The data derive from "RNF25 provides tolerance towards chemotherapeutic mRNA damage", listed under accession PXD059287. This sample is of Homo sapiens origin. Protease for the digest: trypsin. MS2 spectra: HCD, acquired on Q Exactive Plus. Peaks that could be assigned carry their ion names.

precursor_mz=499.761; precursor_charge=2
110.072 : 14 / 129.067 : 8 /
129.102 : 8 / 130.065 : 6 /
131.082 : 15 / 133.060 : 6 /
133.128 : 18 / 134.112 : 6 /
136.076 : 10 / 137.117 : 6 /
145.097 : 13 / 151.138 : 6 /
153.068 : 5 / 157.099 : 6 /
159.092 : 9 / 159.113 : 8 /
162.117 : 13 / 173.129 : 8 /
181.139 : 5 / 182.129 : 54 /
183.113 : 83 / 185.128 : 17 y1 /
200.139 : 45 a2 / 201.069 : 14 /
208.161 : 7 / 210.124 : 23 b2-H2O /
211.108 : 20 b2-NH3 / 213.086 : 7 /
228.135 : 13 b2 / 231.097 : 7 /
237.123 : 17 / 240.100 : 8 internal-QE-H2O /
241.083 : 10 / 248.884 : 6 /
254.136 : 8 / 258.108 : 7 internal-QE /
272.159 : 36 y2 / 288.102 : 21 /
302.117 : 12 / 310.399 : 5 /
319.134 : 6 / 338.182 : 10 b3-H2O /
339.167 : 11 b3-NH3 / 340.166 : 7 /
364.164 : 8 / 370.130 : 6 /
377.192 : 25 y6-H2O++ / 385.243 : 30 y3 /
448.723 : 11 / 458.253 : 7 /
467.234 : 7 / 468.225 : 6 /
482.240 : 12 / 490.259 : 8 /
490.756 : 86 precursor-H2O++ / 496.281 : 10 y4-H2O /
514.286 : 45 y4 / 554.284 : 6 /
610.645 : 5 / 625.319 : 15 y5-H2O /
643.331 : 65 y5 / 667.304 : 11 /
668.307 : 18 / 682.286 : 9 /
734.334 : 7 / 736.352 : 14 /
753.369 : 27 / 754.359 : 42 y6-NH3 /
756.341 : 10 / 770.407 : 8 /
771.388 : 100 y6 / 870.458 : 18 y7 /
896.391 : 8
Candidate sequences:
#1 QVQEEISR(+10) | firm, 99%
Modified residues: a heavy SILAC label on R8 | Elemental formula: C34[13C]6H69N9[15N]4O16 | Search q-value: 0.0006 | Taxon: Homo sapiens